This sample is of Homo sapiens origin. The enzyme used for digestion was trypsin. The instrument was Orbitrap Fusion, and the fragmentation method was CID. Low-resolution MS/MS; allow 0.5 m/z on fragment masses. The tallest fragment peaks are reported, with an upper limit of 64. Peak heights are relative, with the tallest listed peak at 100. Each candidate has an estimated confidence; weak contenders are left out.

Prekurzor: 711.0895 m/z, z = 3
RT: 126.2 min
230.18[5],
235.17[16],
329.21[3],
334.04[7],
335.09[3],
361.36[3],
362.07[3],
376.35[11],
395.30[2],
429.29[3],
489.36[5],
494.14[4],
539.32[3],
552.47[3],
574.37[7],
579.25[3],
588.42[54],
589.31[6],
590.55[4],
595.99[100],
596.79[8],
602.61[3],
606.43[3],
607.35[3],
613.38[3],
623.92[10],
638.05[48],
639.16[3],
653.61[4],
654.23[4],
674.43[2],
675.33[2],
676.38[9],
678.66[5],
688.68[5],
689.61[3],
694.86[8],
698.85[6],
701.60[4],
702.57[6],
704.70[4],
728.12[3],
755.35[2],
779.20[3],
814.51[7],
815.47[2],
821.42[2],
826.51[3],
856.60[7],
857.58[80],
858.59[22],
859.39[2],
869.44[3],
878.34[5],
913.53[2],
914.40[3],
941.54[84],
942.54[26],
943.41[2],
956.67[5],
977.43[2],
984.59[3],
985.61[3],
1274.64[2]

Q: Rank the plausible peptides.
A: {"[TMT6plex]-VPTGLEDPHVPASLLK[TMT6plex]": 0.99}

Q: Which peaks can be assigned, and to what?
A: 595.99 y9++; 941.54 b7; 857.58 y6; 588.42 b9++; 638.05 b10++; 942.54 b7 13C; 858.59 y6 13C; 376.35 y1; 956.67 y7; 489.36 y2; 653.61 y10++; 826.51 b6; 329.21 b1; 602.61 y3; 1274.64 b10

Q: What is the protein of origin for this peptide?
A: Rho GTPase-activating protein 39 (ARHGAP39, Q9C0H5), residues 952 to 967.